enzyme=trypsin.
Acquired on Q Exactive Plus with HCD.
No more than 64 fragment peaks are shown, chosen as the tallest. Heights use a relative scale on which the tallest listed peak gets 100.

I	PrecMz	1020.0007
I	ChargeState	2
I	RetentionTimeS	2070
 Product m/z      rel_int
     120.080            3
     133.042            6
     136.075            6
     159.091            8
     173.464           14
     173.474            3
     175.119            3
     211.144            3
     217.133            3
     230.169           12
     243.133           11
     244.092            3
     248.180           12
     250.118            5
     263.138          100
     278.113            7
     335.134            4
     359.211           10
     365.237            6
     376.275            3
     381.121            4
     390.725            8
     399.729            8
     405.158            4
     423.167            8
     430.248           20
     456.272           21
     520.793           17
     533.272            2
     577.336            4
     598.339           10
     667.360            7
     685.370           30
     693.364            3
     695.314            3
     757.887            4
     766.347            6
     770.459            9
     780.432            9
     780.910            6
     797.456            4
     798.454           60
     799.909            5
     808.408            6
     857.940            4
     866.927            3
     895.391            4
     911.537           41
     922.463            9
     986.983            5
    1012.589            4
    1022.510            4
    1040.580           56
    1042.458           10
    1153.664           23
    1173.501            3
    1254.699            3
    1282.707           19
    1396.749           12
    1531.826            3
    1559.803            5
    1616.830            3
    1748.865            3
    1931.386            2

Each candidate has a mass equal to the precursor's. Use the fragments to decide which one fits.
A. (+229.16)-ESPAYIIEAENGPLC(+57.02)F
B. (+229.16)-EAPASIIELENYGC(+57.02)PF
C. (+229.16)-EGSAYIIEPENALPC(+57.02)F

Chosen: B ((+229.16)-EAPASIIELENYGC(+57.02)PF). Matches (b and y ions) = 1 for A, 14 for B and 3 for C.

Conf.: 0.99
Ions assigned:
m/z 263.138: y2
m/z 423.167: y3
m/z 359.211: b1
m/z 430.248: b2
m/z 598.339: b4
m/z 685.370: b5
m/z 798.454: b6
m/z 911.537: b7
m/z 1040.580: b8
m/z 1153.664: b9
m/z 1282.707: b10
m/z 1396.749: b11
m/z 1559.803: b12
m/z 1616.830: b13
m/z 405.158: y3-H2O
m/z 667.360: b5-H2O
m/z 770.459: a6
m/z 1012.589: a8
m/z 243.133: int(IE)
m/z 244.092: int(EN)
m/z 250.118: int(NY-CO)
m/z 278.113: int(NY)
m/z 335.134: int(NYG)
m/z 381.121: int(YGC(+57.02))
m/z 120.080: imm(F)
m/z 133.042: imm(C(cam))
m/z 136.075: imm(Y)
m/z 230.169: whole tag